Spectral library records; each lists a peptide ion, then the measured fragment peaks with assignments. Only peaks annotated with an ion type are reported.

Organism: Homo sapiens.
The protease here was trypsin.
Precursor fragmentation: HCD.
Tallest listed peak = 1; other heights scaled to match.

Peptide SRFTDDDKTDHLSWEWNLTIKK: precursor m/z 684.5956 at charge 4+
<peaks>
102.056 | 0.11 "Imm-E"
110.072 | 0.21 "Imm-H"
120.082 | 0.23 "Imm-F"
129.103 | 0.68 "y1-H2O"
130.087 | 0.21 "y1-NH3"
147.114 | 0.40 "y1"
159.093 | 1.00 "Imm-W"
173.129 | 0.20 "LS-CO internal"
187.145 | 0.31 "LT-CO internal"
201.124 | 0.16 "LS internal"
215.140 | 0.20 "LT internal"
228.135 | 0.11 "NL internal"
275.209 | 0.20 "y2"
440.196 | 0.09 "b11+++"
451.779 | 0.11 "y7++"
489.343 | 0.23 "y4"
506.897 | 0.11 "b13+++"
591.256 | 0.12 "b10++"
602.426 | 0.22 "y5"
607.284 | 0.18 "b5"
611.937 | 0.11 "b15+++"
659.791 | 0.33 "b11++"
672.015 | 0.11 "y16+++"
680.341 | 0.18 "precursor-NH3++++"
680.589 | 0.25 "precursor-NH3++++ isotope"
716.323 | 0.18 "b12++"
716.461 | 0.32 "y6"
722.314 | 0.32 "b6"
750.844 | 0.13 "b13-H2O++"
759.849 | 0.25 "b13++"
837.340 | 0.21 "b7"
852.887 | 0.23 "b14++"
902.550 | 0.25 "y7"
908.417 | 0.09 "b15-H2O++"
917.411 | 0.47 "b15++"
1010.455 | 0.09 "b16++"
1031.594 | 0.12 "y8"
1067.478 | 0.12 "b17++"
</peaks>
Match probability: 0.99

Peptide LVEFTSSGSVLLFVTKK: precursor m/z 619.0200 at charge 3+
<peaks>
102.056 | 0.26 "Imm-E"
120.081 | 0.89 "Imm-F"
129.103 | 0.98 "y1-H2O"
130.087 | 0.15 "y1-NH3"
147.113 | 0.20 "y1"
185.165 | 1.00 "a2"
213.160 | 0.37 "b2"
275.209 | 0.10 "y2"
376.256 | 0.16 "y3"
475.325 | 0.12 "y4"
622.397 | 0.17 "y5"
735.481 | 0.15 "y6"
848.562 | 0.16 "y7"
1091.686 | 0.08 "y10"
1178.718 | 0.08 "y11"
1265.743 | 0.08 "y12"
</peaks>
Match probability: 0.90